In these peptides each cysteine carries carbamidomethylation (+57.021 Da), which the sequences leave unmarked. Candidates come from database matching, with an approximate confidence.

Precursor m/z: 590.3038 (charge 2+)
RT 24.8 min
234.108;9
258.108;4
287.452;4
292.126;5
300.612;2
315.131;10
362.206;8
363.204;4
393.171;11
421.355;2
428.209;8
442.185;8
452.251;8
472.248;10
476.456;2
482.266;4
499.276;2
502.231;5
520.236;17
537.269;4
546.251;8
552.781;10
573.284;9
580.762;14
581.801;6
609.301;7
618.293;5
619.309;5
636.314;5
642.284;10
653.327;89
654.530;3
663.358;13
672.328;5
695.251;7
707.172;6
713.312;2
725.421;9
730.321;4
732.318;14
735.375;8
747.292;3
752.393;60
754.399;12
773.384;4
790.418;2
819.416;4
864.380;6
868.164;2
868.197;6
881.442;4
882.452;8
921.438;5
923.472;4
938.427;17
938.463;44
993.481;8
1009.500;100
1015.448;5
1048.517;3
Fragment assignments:
| m/z | ion |
|---|---|
| 258.108 | int AGE |
| 362.206 | y3 |
| 472.248 | y4-H2O |
| 581.801 | prec-NH3++ |
| 653.327 | y5 |
| 672.328 | b7-H2O |
| 735.375 | y6-NH3 |
| 752.393 | y6 |
| 881.442 | y7 |
| 921.438 | y8-NH3 |
| 938.463 | y8 |
| 1009.500 | y9 |
Leading candidate: GLAGEVYQTNK 0.99
Mods: none; Chemical formula: C51H82N14O18; Explained intensity: 52%; Cleavages seen: 6 of 10; Peptide ends: one end was not made by the enzyme; Stretches of unproven order: G1-L2, Y7-Q8, T9-K11

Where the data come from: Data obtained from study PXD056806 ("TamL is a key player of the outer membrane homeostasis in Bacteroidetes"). Species of origin: Flavobacterium johnsoniae. Conditions of this sample: medium: CYE medium. Peptides were generated by digestion with trypsin. Run on timsTOF Pro.